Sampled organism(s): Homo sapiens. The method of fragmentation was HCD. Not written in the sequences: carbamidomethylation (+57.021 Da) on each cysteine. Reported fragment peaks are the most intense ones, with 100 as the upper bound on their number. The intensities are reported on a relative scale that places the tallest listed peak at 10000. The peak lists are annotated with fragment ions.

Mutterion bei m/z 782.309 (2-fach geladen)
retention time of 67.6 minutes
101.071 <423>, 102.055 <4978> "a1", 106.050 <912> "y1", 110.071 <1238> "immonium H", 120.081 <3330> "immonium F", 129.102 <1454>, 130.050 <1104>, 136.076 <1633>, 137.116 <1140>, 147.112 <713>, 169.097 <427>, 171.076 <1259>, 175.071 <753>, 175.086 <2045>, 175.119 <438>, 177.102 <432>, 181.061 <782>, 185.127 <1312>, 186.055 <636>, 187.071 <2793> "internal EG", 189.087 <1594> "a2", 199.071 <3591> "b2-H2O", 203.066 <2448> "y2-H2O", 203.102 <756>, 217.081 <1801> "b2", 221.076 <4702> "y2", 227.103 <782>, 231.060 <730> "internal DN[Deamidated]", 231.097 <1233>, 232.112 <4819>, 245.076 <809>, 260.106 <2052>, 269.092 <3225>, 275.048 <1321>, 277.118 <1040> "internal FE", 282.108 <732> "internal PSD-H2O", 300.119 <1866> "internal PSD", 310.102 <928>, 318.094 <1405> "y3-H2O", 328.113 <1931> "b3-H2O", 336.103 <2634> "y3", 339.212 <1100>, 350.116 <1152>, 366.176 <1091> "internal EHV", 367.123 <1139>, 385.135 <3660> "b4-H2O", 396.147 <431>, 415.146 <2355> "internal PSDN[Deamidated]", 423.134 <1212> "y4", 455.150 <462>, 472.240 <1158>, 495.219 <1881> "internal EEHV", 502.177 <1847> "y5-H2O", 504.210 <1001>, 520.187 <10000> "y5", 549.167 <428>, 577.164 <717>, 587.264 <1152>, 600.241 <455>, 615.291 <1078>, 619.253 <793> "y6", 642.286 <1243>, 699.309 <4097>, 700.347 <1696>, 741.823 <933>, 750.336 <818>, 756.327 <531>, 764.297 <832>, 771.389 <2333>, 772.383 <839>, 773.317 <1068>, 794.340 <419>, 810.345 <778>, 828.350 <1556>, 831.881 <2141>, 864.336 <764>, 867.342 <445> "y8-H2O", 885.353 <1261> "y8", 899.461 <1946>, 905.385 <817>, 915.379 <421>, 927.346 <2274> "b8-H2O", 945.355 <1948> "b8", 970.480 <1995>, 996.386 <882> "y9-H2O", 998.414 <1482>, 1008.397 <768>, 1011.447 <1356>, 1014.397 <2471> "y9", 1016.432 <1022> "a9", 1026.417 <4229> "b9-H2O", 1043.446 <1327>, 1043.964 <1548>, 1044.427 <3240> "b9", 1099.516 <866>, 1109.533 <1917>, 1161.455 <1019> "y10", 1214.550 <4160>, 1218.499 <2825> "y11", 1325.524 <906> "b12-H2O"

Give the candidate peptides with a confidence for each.
ESEGFEEHVPSDN[Deamidated]S
Certainty: 99%

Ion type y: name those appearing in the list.
y1, y2, y3, y4, y5, y6, y8, y9, y10 and y11.

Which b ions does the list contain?
b2, b8 and b9.

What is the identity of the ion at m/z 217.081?
What appears at m/z 217.081 is b2, namely the first 2 residues (ES), charge 1+.